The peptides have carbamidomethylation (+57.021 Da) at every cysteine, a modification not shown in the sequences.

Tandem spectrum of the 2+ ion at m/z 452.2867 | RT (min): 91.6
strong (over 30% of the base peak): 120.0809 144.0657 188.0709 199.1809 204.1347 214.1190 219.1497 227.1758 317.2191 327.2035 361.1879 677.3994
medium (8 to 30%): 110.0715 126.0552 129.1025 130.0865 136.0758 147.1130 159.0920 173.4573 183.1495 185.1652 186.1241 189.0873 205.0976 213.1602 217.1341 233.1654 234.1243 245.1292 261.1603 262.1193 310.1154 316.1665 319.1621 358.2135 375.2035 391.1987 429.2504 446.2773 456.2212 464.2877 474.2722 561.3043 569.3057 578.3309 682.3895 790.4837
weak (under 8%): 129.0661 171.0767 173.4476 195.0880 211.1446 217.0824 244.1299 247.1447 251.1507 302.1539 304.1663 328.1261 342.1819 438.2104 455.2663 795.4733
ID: ILVNFLGK
Reliability: 0.99
Modified residues: none
Chemical formula: C44H74N10O10
Calculated monoisotopic mass: 902.5589 Da
Precursor mass error: -0.1 ppm
Matched intensity: 46%
Bond coverage: 7 of 7
Protein: YheO-like protein (HMPREF0397_1801, D5RF16)
Organism: Fusobacterium nucleatum
Fragment assignments:
- 120.0809: Imm-F
- 199.1809: a2+
- 361.1879: int. VNF
- 204.1347: y2+
- 317.2191: y3+
- 677.3994: y6+
- 227.1758: b2+
- 327.2035: int. LVN
- 578.3309: y5+
- 464.2877: y4+
- 147.1130: y1+
- 129.1025: y1-H2O+
- 375.2035: int. NFL
- 446.2773: y4-H2O+
- 790.4837: y7+
- 474.2722: int. LVNF
- 561.3043: y5-NH3+
- 186.1241: y2-H2O+
- 130.0865: y1-NH3+
Another precursor seems to contribute: DTPPFLLLHGDK, charge 3, m/z 451.58; its peaks: b2+ 217.0824, y3+ 319.1621, y4+ 456.2212, y5+ 569.3057, y6+ 682.3895, y7+ 795.4733

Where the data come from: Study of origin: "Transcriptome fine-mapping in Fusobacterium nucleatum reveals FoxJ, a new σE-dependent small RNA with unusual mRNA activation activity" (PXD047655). The sample was obtained from Fusobacterium nucleatum subsp. nucleatum ATCC 23726. Sample conditions: strain: ATCC 23726; material: cells; genome: NZ_CP028109.1. The proteins had been digested by trypsin. Spectra were acquired by HCD fragmentation; the instrument was Orbitrap Fusion.